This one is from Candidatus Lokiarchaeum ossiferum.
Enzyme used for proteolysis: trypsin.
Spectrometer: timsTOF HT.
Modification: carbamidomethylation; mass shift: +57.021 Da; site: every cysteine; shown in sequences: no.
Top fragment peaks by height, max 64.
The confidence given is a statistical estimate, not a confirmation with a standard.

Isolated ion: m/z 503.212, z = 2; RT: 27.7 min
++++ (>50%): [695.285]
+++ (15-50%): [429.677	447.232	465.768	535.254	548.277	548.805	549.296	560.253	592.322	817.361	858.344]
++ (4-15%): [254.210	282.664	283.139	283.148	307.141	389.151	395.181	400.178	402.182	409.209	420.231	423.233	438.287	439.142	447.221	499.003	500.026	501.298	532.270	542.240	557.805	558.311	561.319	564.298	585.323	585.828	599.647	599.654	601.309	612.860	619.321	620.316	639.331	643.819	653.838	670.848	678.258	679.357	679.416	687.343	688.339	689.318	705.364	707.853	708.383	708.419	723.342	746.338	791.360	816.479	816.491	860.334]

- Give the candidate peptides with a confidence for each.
  1) FYCDICK: very strong, 99%

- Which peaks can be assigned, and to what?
  283.148 -> a2, 307.141 -> y2, 389.151 -> internal-CDI, 420.231 -> y3, 429.677 -> y6++, 535.254 -> y4, 678.258 -> y5-NH3, 695.285 -> y5, 858.344 -> y6